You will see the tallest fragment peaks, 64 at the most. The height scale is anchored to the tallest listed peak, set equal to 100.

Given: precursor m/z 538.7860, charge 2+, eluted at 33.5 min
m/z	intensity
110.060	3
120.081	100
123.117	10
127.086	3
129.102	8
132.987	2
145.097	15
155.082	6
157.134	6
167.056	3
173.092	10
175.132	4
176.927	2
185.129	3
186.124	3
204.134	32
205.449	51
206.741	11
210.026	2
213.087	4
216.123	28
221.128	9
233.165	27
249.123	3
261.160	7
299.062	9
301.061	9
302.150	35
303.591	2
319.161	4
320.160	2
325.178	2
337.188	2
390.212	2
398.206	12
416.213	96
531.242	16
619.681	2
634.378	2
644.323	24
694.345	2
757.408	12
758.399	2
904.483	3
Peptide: ATFIIDPDGK
P(correct): 0.99
Molecular formula: C49H77N11O16 | Theoretical neutral mass: 1075.5550 Da | Precursor error: +2.3 ppm | Share of listed intensity explained: 73% | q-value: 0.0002 | Source protein: Peroxiredoxin (PFDSM3638_03585, A0A5C0XQA1) | Position in protein: 123-132 | Neutral mass: 1075.557 Da
What each peak is:
110.060	3	n/a
120.081	100	immonium F
123.117	10	n/a
127.086	3	n/a
129.102	8	y1-H2O
132.987	2	n/a
145.097	15	a2
155.082	6	b2-H2O
157.134	6	n/a
167.056	3	n/a
173.092	10	b2
175.132	4	n/a
176.927	2	n/a
185.129	3	n/a
186.124	3	y2-H2O
204.134	32	y2
205.449	51	n/a
206.741	11	n/a
210.026	2	n/a
213.087	4	internal DP
216.123	28	n/a
221.128	9	internal TF-CO
233.165	27	internal FI-CO
249.123	3	internal TF
261.160	7	internal FI
299.062	9	n/a
301.061	9	n/a
302.150	35	b3-H2O
303.591	2	n/a
319.161	4	y3
320.160	2	b3
325.178	2	n/a
337.188	2	n/a
390.212	2	n/a
398.206	12	y4-H2O
416.213	96	y4
531.242	16	y5
619.681	2	n/a
634.378	2	n/a
644.323	24	y6
694.345	2	n/a
757.408	12	y7
758.399	2	b7
904.483	3	y8

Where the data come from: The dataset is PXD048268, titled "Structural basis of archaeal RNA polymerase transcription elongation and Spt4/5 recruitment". The material is from Pyrococcus furiosus. Structure-function study of archaeal RNA polymerase and Spt4/5 in Pyrococcus furiosus. Affinity purification-mass spectrometry compared His-tagged RNA polymerase (rpoD-tagged strain) pulldowns with a His-tag-only control strain to identify interacting proteins, four replicates each. Conditions of this sample: strain: HisOnly; material: His-tag affinity eluate from cell lysate; genotype: plasmid expressing 6xHis-tag only; treatment: pulldown bait: His-tag only (control); time: 12 hours growth; medium: half-strength SME with yeast extract, peptone, pyruvate; setting: 95 °C, anaerobic. For digestion, trypsin was used. The peptides were measured on Q Exactive HF.